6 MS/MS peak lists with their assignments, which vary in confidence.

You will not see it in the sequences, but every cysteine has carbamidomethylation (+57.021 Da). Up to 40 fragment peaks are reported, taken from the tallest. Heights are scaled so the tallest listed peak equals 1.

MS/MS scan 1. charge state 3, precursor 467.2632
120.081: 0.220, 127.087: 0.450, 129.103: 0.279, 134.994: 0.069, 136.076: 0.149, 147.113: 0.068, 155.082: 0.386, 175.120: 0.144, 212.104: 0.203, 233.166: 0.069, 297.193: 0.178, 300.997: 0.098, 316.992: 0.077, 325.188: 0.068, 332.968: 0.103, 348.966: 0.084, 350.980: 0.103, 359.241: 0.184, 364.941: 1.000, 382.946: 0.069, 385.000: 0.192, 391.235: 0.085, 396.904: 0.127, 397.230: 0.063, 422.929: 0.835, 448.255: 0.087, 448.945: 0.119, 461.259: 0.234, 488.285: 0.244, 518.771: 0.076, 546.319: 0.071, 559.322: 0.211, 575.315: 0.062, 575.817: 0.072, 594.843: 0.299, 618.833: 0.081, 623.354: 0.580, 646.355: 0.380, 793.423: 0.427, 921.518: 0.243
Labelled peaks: immonium F 120.081, a(2) 127.087, b(2) 155.082, y(1) 175.120, b(3) 212.104, int(GPGI) 325.188, y(3) 359.241, y(13)(3+) 448.255, y(8)(2+) 461.259, y(4) 488.285, y(10)(2+) 546.319, y(5) 559.322, y(11)(2+) 594.843, y(12)(2+) 623.354, y(6) 646.355, y(7) 793.423, y(8) 921.518
Top hit: GPGPGIKFSAEALR
Conf.: 0.99
Also possible: none found

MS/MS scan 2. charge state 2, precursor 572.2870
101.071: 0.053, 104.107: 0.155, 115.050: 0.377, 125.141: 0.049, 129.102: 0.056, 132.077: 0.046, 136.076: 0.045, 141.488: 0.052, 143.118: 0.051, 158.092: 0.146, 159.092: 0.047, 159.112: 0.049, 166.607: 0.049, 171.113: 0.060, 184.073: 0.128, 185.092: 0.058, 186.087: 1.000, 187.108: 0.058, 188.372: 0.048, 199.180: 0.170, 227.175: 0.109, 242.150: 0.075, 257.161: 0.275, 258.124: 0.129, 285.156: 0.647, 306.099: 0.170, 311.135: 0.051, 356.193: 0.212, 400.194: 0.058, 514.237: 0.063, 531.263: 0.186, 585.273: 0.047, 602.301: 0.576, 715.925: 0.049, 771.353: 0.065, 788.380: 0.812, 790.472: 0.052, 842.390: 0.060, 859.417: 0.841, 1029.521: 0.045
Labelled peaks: immonium Q 101.071, b(1) 115.050, int(AV-28) 143.118, a(2) 158.092, immonium W 159.092, int(AV) 171.113, b(2) 186.087, int(AVA) 242.150, a(3) 257.161, int(AW) 258.124, b(3) 285.156, b(4) 356.193, y(3)-17 400.194, y(4)-17 514.237, y(4) 531.263, y(5)-17 585.273, y(5) 602.301, y(6)-17 771.353, y(6) 788.380, y(7)-17 842.390, y(7) 859.417, y(9) 1029.521
Top hit: [Carbamyl]-AAVAWANQNR
Conf.: 0.99
Also possible: none found

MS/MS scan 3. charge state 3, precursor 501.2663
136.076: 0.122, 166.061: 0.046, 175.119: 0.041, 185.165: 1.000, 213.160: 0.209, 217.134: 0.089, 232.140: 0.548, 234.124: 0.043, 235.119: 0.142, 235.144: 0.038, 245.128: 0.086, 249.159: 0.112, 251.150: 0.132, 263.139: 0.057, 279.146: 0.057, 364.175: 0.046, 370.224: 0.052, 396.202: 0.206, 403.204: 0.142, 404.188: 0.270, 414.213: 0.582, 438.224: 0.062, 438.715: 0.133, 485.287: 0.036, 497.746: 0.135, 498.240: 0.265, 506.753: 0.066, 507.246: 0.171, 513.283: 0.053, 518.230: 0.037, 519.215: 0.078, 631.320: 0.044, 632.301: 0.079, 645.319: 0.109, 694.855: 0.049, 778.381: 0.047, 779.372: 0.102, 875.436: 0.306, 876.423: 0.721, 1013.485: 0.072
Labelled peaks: immonium Y 136.076, y(1) 175.119, a(2) 185.165, b(2) 213.160, int(PF-28) 217.134, y(2) 232.140, int(HP) 235.119, int(VY-28) 235.144, int(PF) 245.128, int(IH) 251.150, int(VY) 263.139, y(4) 404.188, int(YIH) 414.213, y(8)(2+) 438.715, y(9)-18(2+) 498.240, y(9)(2+) 507.246, int(VYIH) 513.283, y(5) 519.215, y(6) 632.301, y(11)(2+) 645.319, y(12)(2+) 694.855, y(7) 779.372, y(8) 876.423, y(9) 1013.485
Top hit: LVYIHPFIDGN[Deamidated]GR
Conf.: 0.99
Also possible: none found

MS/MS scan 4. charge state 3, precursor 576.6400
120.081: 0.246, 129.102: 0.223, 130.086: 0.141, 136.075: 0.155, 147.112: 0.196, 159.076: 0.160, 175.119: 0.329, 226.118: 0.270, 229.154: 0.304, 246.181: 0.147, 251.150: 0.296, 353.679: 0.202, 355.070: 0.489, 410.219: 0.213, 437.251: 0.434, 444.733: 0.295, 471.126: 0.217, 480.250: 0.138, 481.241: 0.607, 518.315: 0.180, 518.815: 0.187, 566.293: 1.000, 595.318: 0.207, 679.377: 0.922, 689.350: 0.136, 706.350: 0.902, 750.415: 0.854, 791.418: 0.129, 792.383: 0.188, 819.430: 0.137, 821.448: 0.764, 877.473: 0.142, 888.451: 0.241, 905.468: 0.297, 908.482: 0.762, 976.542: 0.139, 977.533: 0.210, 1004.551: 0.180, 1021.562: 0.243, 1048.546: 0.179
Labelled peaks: immonium Y 136.075, int(SA) 159.076, y(1) 175.119, int(PQ) 226.118, b(2) 251.150, b(6)(2+) 353.679, b(7)(2+) 410.219, y(3) 437.251, b(8)-18(2+) 444.733, b(9)-18(2+) 480.250, b(4) 481.241, y(4) 566.293, y(5) 679.377, b(6) 706.350, y(6) 750.415, b(7) 819.430, y(7) 821.448, b(8)-18 888.451, y(8) 908.482, y(9)-17 1004.551, y(9) 1021.562, b(10) 1048.546
Top hit: IHTEPQLSAALEYVR selected as M+1
Conf.: 0.90
Also possible: none found

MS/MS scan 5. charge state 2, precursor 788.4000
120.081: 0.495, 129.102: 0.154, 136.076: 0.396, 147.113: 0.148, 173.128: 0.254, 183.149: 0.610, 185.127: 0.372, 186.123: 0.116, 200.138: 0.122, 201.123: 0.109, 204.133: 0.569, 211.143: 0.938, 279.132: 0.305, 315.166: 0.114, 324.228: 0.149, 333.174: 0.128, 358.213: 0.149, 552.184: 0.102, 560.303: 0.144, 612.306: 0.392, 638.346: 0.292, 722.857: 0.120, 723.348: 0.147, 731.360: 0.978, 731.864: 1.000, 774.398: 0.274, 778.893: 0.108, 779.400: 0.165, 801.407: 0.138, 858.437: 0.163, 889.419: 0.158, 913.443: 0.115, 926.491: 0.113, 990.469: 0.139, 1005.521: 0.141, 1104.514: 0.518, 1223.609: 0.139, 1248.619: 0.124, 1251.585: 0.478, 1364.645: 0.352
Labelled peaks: immonium F 120.081, y(1)-18 129.102, y(1) 147.113, a(2) 183.149, y(2)-18 186.123, y(2) 204.133, b(2) 211.143, y(3)-18 315.166, b(3) 324.228, y(3) 333.174, int(PLF) 358.213, y(5) 560.303, y(13)-17(2+) 722.857, y(13)(2+) 731.360, y(13)(2+) iso1 731.864, y(7) 774.398, precursor-18(2+) 778.893, precursor-17(2+) 779.400, b(7) 801.407, y(8) 889.419, y(9) 990.469, y(10) 1104.514, y(11) 1251.585, y(12) 1364.645
Top hit: IPLFNTDVDNLEGK selected as M+1
Conf.: 0.90
Also possible: none found

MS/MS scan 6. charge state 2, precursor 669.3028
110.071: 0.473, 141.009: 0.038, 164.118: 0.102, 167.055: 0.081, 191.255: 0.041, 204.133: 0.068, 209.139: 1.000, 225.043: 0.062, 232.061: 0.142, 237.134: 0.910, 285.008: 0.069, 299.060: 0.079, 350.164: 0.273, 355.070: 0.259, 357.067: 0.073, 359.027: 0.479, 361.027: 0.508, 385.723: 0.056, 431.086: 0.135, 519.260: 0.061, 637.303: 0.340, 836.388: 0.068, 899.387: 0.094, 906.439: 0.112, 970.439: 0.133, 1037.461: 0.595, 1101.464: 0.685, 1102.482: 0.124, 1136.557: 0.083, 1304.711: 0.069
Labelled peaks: immonium H 110.071, y(2) 204.133, a(2) 209.139, b(2) 237.134, b(3)-18 350.164, y(5)-64 519.260, precursor-64(2+) 637.303, y(8) 899.387, y(9) 970.439, y(10) 1101.464
Top hit: HVMATNTTMM[Oxidation]GK
Conf.: 0.55
Also possible: HVMATNTTM[Oxidation]MGK, 0.30
The fragments leave the site open.

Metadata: organism=Homo sapiens. Digest: trypsin. Fragmentation | HCD.